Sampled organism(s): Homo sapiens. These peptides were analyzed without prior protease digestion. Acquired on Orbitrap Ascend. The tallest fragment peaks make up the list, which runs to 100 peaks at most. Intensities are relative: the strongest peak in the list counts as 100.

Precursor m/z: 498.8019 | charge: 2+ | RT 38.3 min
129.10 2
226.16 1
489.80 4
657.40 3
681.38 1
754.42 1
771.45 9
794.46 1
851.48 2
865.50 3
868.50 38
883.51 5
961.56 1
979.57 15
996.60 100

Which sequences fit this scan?
KPNANRIAL
Posterior probability: 0.99

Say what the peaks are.
* 226.16 = b2
* 489.80 = p-H2O^2
* 657.40 = y6
* 681.38 = b6
* 754.42 = y7-NH3
* 771.45 = y7
* 794.46 = b7
* 851.48 = y8-NH3
* 865.50 = b8
* 868.50 = y8
* 996.60 = p

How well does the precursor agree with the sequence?
Error +1.6 ppm vs. calculated m/z 498.8011.

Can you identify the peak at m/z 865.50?
m/z 865.50 is due to b8, that is, the first 8 residues (KPNANRIA), charge 1+.